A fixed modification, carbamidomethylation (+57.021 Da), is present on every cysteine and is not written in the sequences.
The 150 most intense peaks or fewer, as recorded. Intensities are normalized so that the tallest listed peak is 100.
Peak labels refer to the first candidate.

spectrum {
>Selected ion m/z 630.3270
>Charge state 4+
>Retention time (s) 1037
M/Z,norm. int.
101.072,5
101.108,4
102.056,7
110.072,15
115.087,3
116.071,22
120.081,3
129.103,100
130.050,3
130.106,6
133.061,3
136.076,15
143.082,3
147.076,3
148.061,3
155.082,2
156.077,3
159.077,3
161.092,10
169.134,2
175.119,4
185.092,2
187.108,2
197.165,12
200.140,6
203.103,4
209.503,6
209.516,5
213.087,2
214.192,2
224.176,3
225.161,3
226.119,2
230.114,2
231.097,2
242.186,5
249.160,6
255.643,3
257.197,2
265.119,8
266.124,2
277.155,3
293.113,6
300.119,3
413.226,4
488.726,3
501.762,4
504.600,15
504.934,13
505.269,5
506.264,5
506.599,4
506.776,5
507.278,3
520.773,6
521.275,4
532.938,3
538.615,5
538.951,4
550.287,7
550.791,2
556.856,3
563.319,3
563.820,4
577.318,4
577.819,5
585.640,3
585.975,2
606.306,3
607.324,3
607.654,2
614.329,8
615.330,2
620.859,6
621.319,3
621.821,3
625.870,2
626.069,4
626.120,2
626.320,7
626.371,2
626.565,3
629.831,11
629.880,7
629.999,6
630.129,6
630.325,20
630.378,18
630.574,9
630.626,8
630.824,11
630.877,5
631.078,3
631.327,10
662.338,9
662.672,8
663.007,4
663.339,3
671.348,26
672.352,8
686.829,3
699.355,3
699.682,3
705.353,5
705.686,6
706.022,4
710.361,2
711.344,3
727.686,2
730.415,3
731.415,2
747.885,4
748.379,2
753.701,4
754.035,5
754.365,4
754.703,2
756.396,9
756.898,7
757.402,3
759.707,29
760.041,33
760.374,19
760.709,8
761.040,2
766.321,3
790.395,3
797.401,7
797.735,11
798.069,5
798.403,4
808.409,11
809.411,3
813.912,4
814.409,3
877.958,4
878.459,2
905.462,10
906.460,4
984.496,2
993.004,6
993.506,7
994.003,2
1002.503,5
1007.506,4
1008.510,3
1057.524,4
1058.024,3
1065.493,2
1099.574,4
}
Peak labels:
y1 +P 116.071
y2 +S 203.103
y6 614.329
y7 +G 671.348
y8 +H 808.409
y9 +P 905.462
y10^2+ +P 501.762
y11 +P 1099.574
y11^2+ 550.287
y14^2+ +QRQ 756.396
y14^3+ 504.600
y15^2+ +D 813.912
y16^2+ +K 877.958
y16^3+ 585.640
y18^2+ +TE 993.004
y18^3+ 662.338
y19^2+ +E 1057.524
y19^3+ 705.353
y20^3+ +Y 759.707
y21^3+ +I 797.401
b2 +KI 242.186
b8 1007.506
b11^2+ +QRQ 710.361
b12^3+ +P 506.264
b13^3+ +P 538.615
y2-H2O 185.092
y8-H2O 790.395
y10-H2O 984.496
y14-NH3^2+ 747.885
b2-H2O 224.176
b2-NH3 225.161
a1 101.108
a2 214.192
parent-NH3^4+ 626.069
parent^4+ 630.325
internal GP 155.082
internal TG 159.077
internal ET-H2O 213.087
internal QP 226.119
internal ET 231.097
internal IY-CO 249.160
internal YE-CO 265.119
internal IY 277.155
internal YE 293.113
internal QRQ 413.226
Imm-Q 101.072
Imm-E 102.056
Imm-H 110.072
Imm-Y 136.076
internal YE-CO M+1 266.124
y14^3+ M+1 504.934
y14^3+ M+2 505.269
b12^3+ M+1 506.599
b13^3+ M+1 538.951
y11^2+ M+1 550.791
y16^3+ M+1 585.975
y6 M+1 615.330
parent-NH3^4+ M+1 626.320
parent-NH3^4+ M+2 626.565
parent^4+ M+1 630.574
parent^4+ M+2 630.824
parent^4+ M+3 631.078
y18^3+ M+1 662.672
y18^3+ M+2 663.007
y18^3+ M+3 663.339
y7 M+1 672.352
y19^3+ M+1 705.686
y19^3+ M+2 706.022
y14^2+ M+1 756.898
y14^2+ M+2 757.402
y20^3+ M+1 760.041
y20^3+ M+2 760.374
y20^3+ M+3 760.709
y21^3+ M+1 797.735
y21^3+ M+2 798.069
y21^3+ M+3 798.403
y8 M+1 809.411
y15^2+ M+1 814.409
y16^2+ M+1 878.459
y9 M+1 906.460
y18^2+ M+1 993.506
y18^2+ M+2 994.003
b8 M+1 1008.510
y19^2+ M+1 1058.024
Sequence: KIYETEKDQRQPPPHGPRTGSP (confidence 99%)
Mods: none | Chemical formula: C109H172N34O35 | Precursor error: +2.6 ppm | Share of listed intensity explained: 60% | Residues the ladder does not order: T5-E6, Q9-Q11, P17-G20

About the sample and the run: Organism of origin: Macrostomum lignano. The digestion used Lys-N. Fragment spectra were generated by HCD and measured on Q Exactive.